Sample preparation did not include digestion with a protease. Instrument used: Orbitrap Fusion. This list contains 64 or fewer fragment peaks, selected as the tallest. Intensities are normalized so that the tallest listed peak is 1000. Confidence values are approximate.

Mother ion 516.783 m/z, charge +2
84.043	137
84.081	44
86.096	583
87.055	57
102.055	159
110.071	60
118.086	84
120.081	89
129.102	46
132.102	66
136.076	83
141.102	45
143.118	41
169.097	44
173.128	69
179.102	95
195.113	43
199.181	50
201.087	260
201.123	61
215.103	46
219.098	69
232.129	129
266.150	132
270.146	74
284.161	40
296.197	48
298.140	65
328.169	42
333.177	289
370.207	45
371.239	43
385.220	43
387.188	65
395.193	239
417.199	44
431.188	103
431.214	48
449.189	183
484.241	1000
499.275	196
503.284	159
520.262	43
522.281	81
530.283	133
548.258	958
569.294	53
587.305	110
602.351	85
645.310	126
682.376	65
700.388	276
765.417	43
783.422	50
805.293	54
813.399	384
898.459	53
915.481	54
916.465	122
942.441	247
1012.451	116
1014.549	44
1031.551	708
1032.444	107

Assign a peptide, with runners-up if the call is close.
1. ISTEVGITNV | almost certain

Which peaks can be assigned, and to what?
y1 118.086 | y2 232.129 | y3 333.177 | y5 503.284 | y6 602.351 | b2 201.123 | b4 431.214 | b5 530.283 | b6 587.305 | b7 700.388 | b9 915.481 | y2-NH3 215.103 | b3-H2O 284.161 | b6-H2O 569.294 | b7-H2O 682.376 | b8-H2O 783.422 | b9-NH3 898.459 | a2 173.128 | internal TEVG 387.188 | internal STEV 417.199 | Imm-E-H2O 84.043 | Imm-L/I 86.096 | Imm-N 87.055 | Imm-E 102.055

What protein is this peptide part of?
Dolichyl-diphosphooligosaccharide--protein glycosyltransferase subunit 2 (RPN2, P04844), residues 369 to 378.